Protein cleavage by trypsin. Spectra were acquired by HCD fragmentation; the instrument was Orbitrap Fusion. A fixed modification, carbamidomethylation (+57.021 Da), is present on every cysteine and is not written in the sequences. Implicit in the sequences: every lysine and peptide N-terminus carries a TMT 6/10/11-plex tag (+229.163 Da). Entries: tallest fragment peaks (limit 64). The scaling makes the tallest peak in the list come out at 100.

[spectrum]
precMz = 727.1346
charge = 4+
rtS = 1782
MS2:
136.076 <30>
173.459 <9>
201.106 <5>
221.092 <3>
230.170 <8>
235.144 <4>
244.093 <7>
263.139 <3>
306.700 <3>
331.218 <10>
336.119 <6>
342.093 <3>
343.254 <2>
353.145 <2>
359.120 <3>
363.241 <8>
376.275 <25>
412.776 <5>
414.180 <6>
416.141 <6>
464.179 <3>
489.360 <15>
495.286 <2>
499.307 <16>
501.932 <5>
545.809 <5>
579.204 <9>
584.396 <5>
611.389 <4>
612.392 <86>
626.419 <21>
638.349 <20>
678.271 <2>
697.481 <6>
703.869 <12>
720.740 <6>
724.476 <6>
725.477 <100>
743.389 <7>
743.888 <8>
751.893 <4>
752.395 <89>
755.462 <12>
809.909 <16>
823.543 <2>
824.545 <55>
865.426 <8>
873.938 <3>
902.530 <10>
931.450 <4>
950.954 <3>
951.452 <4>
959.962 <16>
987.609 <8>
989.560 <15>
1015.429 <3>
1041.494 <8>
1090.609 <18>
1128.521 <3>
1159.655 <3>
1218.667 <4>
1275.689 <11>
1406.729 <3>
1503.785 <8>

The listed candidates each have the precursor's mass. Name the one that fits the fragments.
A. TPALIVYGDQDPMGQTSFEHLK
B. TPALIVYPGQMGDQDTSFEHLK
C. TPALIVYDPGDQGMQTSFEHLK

The answer is A.

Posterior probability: 99%
Assignments: imm(Y) 136.076; int(YG) 221.092; whole tag 230.170; int(VY-28) 235.144; int(DQ) 244.093; int(VY) 263.139; b1 331.218; int(YGD) 336.119; int(DQD) 359.120; y1 376.275; int(FEH) 414.180; int(GDQD) 416.141; int(YGDQ) 464.179; y2 489.360; y6^2+ 495.286; b3 499.307; y11^3+ 501.932; y7^2+ 545.809; a4 584.396; b4 612.392; y3 626.419; y9^2+ 638.349; a5 697.481; y10^2+ 703.869; b5 725.477; y11-18^2+ 743.389; y11-17^2+ 743.888; y11^2+ 752.395; y4 755.462; y12^2+ 809.909; b6 824.545; y13-17^2+ 865.426; y13^2+ 873.938; y5 902.530; y14^2+ 931.450; y15-18^2+ 950.954; y15-17^2+ 951.452; y15^2+ 959.962; b7 987.609; y6 989.560; y16^2+ 1041.494; y7 1090.609; b9 1159.655; y8 1218.667; y9 1275.689; y10 1406.729; y11 1503.785